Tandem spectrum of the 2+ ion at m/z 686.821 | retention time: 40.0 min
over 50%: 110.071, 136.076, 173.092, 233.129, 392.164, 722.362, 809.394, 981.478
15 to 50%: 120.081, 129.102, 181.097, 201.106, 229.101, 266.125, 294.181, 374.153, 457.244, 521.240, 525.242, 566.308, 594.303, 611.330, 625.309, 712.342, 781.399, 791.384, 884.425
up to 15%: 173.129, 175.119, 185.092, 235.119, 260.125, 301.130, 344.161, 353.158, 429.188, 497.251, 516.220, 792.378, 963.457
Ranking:
- MPYPPVYHQSPG | 99%
Modified residues: none; Chemical formula: C64H89N15O17S; Theoretical neutral mass: 1371.6282 Da; Observed mass: 1371.627 Da; Order not fixed by the main ion series: M1-P2, P5-Y7, H8-Q9, P11-G12
Marked peaks: immonium H at 110.071, immonium Y at 136.076, y2 at 173.092, internal-SP at 185.092, a2 at 201.106, b2 at 229.101, y3 at 260.125, internal-HQ at 266.125, internal-PPV at 294.181, internal-YH at 301.130, internal-HQS at 353.158, b3-H2O at 374.153, b3 at 392.164, internal-YHQ at 429.188, internal-YPPV at 457.244, internal-PVYH at 497.251, internal-YHQS at 516.220, y5 at 525.242, internal-PPVYH at 594.303, internal-PVYHQ at 625.309, internal-PVYHQS at 712.342, internal-PPVYHQ at 722.362, y8 at 884.425, y9 at 981.478

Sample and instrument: The biological source of the sample is Homo sapiens. Which protease was used? None; the peptides were measured undigested. Acquired on orbitrap.